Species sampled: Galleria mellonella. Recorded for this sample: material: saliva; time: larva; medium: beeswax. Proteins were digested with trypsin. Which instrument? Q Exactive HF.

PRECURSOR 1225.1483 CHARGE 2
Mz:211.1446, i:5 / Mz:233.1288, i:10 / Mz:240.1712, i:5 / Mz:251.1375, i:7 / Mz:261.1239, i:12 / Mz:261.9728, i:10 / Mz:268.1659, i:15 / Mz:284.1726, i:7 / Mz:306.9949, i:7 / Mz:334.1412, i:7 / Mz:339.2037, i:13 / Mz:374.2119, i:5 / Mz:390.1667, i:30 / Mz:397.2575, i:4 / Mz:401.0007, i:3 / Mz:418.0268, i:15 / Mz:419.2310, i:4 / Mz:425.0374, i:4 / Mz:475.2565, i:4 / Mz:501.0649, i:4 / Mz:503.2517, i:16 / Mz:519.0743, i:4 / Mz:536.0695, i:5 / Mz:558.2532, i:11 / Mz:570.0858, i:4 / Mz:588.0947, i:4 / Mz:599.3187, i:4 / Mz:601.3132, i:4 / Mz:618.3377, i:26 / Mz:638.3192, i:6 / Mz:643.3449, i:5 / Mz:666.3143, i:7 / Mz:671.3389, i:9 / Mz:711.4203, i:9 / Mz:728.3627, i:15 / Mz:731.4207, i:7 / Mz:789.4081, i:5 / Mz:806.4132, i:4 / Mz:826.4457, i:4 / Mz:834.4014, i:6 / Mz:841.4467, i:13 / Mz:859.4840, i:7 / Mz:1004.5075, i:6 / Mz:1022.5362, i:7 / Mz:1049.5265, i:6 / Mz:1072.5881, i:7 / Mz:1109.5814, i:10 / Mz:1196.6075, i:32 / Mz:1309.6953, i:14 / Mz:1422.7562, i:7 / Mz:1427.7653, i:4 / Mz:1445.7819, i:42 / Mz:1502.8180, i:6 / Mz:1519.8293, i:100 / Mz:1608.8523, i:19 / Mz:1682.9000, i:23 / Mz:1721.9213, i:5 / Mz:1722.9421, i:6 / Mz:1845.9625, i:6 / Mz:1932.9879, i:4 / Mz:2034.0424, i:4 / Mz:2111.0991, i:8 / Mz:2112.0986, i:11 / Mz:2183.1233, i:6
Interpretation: (cam)-IPAPYEIYPYLFVDSNILHK
Probability: 0.70
Runners-up: none
Explained peaks: a2 at 240.1712 | b2 at 268.1659 | y2 at 284.1726 | b3 at 339.2037 | internal PYE at 390.1667 | y3 at 397.2575 | internal LFVD at 475.2565 | internal PYEI at 503.2517 | internal PAPYE at 558.2532 | b5 at 599.3187 | internal PYEIY at 666.3143 | internal PAPYEI at 671.3389 | y6 at 711.4203 | b6 at 728.3627 | y7 at 826.4457 | b7 at 841.4467 | b8 at 1004.5075 | y9 at 1072.5881 | y12-H2O at 1427.7653 | y12 at 1445.7819 | y13 at 1608.8523 | y14 at 1721.9213 | y17 at 2111.0991 | y17 M+1 at 2112.0986